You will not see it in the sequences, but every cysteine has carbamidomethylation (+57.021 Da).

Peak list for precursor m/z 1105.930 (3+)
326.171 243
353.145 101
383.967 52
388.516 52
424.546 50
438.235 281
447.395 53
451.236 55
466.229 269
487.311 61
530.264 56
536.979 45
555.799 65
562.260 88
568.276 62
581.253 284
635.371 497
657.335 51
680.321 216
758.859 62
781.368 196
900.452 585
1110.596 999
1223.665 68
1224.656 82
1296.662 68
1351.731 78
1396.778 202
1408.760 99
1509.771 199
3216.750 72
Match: TNGPIDVTPFVQKEPIDIGALPIPQLGGDWK [0.60]
Fragment assignments: [(326.171, "int PID"), (353.145, "b4-NH3"), (466.229, "b5-NH3"), (555.799, "y10²⁺"), (562.260, "y5"), (581.253, "b6-NH3"), (657.335, "y6-H2O"), (680.321, "b7-NH3"), (781.368, "b8-NH3"), (900.452, "y8"), (1110.596, "y10"), (1223.665, "y11"), (1351.731, "y13")]

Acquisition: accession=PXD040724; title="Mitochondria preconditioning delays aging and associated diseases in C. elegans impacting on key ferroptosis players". Source organism: Caenorhabditis elegans. Recorded for this sample: material: whole worms; extract: tryptic digest of worm lysate. Digestion enzyme: trypsin. For these measurements the instrument was Q Exactive.